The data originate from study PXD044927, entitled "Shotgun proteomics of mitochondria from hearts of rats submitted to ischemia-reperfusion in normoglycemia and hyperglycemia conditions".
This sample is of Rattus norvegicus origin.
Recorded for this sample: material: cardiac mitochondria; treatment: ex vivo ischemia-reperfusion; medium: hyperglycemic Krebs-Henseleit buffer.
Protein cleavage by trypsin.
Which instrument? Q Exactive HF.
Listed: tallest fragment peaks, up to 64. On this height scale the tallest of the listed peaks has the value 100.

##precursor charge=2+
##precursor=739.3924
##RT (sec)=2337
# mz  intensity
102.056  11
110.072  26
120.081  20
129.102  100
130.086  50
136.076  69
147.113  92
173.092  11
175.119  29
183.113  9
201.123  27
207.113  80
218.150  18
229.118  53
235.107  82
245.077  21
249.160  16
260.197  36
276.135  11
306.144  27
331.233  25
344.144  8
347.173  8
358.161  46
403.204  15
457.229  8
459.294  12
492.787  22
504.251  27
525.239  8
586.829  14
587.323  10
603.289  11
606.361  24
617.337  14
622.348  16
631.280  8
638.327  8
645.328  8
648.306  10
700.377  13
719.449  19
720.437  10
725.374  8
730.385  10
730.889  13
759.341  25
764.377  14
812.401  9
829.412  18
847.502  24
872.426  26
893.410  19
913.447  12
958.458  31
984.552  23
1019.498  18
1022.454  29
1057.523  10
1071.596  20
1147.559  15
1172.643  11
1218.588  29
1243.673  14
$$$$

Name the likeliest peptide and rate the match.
{"AYATSHQIFQAIK": 0.99}

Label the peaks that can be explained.
110.072  imm(H)
120.081  imm(F)
129.102  y1-H2O
130.086  y1-NH3
136.076  imm(Y)
147.113  y1
173.092  int. AT
207.113  a2
235.107  b2
260.197  y2
276.135  int. FQ
306.144  b3
331.233  y3
347.173  int. FQA
459.294  y4
492.787  y8++
586.829  y10++
603.289  a6
606.361  y5
622.348  y11++
631.280  b6
719.449  y6
730.385  precursor-H2O++
730.889  precursor-NH3++
759.341  b7
847.502  y7
872.426  b8
984.552  y8
1019.498  b9
1071.596  y9
1147.559  b10
1172.643  y10
1218.588  b11
1243.673  y11
Probably co-isolated: IDEVEEM[+15.9949]LTNNR/2 at m/z 739.84, with y1 175.119, b2 229.118, b3 358.161, y3 403.204, b4 457.229, y4 504.251, y5 617.337, y6 764.377, y7 893.410, y8 1022.454